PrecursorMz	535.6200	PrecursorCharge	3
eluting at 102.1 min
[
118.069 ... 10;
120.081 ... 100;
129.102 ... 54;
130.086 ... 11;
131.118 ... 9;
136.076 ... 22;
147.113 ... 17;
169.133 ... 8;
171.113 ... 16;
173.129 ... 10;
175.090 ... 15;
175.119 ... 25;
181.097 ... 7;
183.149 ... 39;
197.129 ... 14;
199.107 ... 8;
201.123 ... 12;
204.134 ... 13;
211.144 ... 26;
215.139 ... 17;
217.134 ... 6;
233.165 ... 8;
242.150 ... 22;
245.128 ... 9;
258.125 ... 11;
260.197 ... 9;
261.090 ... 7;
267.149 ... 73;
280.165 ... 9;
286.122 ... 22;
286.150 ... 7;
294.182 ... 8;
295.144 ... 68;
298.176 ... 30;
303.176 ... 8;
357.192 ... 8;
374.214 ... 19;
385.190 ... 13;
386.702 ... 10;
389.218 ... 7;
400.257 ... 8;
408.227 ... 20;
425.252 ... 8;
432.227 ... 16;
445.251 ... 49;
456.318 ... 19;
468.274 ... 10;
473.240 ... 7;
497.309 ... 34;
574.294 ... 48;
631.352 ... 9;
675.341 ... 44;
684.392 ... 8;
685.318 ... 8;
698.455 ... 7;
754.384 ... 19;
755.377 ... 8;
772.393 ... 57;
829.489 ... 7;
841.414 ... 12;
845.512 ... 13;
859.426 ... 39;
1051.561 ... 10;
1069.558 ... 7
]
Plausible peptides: {"FFLQPLSPTEAAQR": 0.99}
Modifications: none; Molecular formula: C74H113N19O21; Calculated mass: 1603.8358 Da; Bonds covered: 11 of 13; Measured neutral mass: 1603.838 Da
Explained peaks: 175.119 y1, 303.176 y2, 374.214 y3, 445.251 y4, 574.294 y5, 675.341 y6, 772.393 y7, 386.702 y7++, 859.426 y8, 1069.558 y10, 295.144 b2, 408.227 b3, 286.150 y2-NH3, 754.384 y7-H2O, 841.414 y8-H2O, 1051.561 y10-H2O, 267.149 a2, 171.113 int PT-CO, 173.129 int LS-CO, 181.097 int PT-H2O, 183.149 int PL-CO, 199.107 int PT, 201.123 int LS, 211.144 int PL, 242.150 int LQ, 280.165 int PLS-H2O, 298.176 int PLS, 389.218 int FLQ, 120.081 imm(F)

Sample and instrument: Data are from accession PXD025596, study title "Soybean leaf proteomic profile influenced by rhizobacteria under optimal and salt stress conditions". Sample from Glycine max. Recorded for this sample: material: leaf; setting: growth chamber, vermiculite; time: 28 days after planting. Digestion: trypsin. The mass spectrometer was Q Exactive HF.